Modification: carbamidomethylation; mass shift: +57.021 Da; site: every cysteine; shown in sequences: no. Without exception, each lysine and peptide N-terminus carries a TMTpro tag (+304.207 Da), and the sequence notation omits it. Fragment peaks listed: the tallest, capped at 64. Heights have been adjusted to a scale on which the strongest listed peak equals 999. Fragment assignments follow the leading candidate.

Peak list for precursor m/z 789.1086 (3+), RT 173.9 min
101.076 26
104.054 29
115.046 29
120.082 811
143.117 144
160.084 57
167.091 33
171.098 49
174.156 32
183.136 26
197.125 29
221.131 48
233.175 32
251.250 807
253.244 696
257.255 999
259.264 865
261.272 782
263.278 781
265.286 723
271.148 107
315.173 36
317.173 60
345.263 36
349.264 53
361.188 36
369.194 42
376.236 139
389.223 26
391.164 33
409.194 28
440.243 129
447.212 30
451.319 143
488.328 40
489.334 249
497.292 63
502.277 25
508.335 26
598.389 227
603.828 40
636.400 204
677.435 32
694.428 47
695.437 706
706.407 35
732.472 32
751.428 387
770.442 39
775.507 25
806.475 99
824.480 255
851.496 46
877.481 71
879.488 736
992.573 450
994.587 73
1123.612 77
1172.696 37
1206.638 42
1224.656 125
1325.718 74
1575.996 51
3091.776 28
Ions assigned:
* 451.319 = y(1)+ +K
* 598.389 = y(2)+ +F
* 695.437 = y(3)+ +P
* 824.480 = y(4)+ +E
* 994.587 = y(6)+ +GI
* 489.334 = b(2)+ +AI
* 636.400 = b(3)+ +F
* 751.428 = b(4)+ +D
* 879.488 = b(5)+ +Q
* 992.573 = b(6)+ +L
* 1123.612 = b(7)+ +M
* 1224.656 = b(8)+ +T
* 806.475 = y(4)-H2O+
* 1206.638 = b(8)-H2O+
* 851.496 = a(5)+
* 104.054 = imm(M)
* 120.082 = imm(F)
Top candidate: AIFDQLMTFGIEPFK
Reliability: 99%
Runners-up: none found
Mods: only the fixed ones; Precursor error: -0.4 ppm; Backbone bonds with an ion: 12 of 14; Observed mass: 2364.304 Da

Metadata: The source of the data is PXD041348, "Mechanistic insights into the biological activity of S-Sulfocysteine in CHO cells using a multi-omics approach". The sample was sourced from Cricetulus griseus. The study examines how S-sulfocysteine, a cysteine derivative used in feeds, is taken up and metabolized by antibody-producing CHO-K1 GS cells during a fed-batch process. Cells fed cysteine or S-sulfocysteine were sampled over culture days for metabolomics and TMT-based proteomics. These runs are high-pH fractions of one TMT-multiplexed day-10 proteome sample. Sample details: run type: fraction series; strain: CHO-K1 GS; material: cells; extract: tryptic peptides, high pH reversed-phase fraction; fraction: fraction 4. Proteins were cut into peptides with trypsin. The experiment used timsTOF Pro as its mass spectrometer.